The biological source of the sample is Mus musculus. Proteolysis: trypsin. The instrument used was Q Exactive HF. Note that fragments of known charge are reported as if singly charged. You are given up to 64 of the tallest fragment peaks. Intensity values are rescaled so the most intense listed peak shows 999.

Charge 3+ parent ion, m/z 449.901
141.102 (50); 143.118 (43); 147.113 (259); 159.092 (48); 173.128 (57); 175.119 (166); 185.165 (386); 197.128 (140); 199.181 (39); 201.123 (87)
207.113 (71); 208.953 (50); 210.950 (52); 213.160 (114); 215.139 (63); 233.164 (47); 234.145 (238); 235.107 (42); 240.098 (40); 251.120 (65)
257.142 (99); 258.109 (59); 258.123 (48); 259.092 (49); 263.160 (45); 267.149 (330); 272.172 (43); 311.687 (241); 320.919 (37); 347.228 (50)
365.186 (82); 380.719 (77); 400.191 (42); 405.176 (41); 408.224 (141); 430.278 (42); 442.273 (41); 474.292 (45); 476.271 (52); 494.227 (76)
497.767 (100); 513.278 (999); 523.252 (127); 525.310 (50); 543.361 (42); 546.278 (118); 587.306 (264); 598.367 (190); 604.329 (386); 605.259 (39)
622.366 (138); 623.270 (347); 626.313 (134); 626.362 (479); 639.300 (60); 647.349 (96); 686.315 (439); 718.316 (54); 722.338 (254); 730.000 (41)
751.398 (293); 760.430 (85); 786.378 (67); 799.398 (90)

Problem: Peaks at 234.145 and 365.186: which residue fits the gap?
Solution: Gap of 131.041 observed, consistent with residue mass 131.040 for methionine (M).

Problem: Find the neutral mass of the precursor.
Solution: (m/z − 1.00728) × 3 = 1346.681 Da.

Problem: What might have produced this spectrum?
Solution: IRQDIVEEMSK - 0.99

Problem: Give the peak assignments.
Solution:
147.113: y1
234.145: y2
365.186: y3
494.227: y4
623.270: y5
722.338: y6
513.278: b4
257.142: b4^2
626.362: b5
605.259: y5-H2O
598.367: a5
400.191: int. RQD

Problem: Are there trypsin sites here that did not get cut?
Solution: The number of missed sites is 1: after R2.